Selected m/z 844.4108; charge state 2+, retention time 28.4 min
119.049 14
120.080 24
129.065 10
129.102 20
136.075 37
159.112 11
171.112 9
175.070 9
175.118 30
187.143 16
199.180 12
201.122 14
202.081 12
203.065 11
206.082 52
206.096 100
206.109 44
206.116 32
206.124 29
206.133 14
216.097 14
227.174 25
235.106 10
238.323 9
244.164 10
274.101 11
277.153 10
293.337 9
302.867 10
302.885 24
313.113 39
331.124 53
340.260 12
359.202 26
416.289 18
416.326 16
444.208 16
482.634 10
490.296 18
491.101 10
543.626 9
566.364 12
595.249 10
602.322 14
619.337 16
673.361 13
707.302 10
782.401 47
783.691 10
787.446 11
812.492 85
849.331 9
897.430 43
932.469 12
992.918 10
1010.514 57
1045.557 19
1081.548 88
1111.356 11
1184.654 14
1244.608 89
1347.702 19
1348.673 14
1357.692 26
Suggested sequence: DSQLYALDYETLTR
Conf.: 99%
Lower-ranked matches: none found
Modifications: none | Molecular formula: C74H114N18O27 | Share of listed intensity explained: 39% | From protein: Small ribosomal subunit protein mS34 (Mrps34, Q9JIK9) | Location: 30-43 | Species: Mus musculus | Residues whose order the peaks leave open: D1-S2, T11-T13
Peak assignments:
ion	m/z
y10	1244.608
y9	1081.548
y8	1010.514
b3	331.124
y6	782.401
y7	897.430
b3-H2O	313.113
Imm-Y	136.075
y1	175.118
y11	1357.692
y4	490.296
b4	444.208
y5	619.337
b2	203.065
a2	175.070

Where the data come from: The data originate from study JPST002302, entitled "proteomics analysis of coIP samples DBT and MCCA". Organism: Mus musculus. Experimental condition: genotype: wild type; treatment: anti-DBT antibody pull-down. Proteolytic enzyme: trypsin. Mass spectrometer: Q Exactive. Fragmentation method: HCD.